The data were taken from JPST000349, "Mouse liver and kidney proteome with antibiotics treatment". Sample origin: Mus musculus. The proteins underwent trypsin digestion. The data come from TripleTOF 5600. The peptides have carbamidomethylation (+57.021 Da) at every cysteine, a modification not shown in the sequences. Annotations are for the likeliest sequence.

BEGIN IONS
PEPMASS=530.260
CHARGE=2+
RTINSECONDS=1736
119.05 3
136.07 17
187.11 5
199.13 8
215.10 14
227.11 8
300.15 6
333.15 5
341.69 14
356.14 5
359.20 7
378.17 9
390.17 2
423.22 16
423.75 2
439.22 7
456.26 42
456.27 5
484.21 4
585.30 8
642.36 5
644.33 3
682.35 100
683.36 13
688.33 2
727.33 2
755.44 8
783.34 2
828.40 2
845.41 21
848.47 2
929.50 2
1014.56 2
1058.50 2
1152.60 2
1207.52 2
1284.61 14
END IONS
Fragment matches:
ion	m/z
y3	359.20
y4	456.26
y5	585.30
y6	682.35
y7	845.41
y7²⁺	423.22
b2	215.10
b3	378.17
y7-NH3	828.40
a2	187.11
int YPE	390.17
immonium Y	136.07
Suggested sequence: DVYPEPPSR, probability 99%
Modifications: none
Elemental formula: C47H70N12O16
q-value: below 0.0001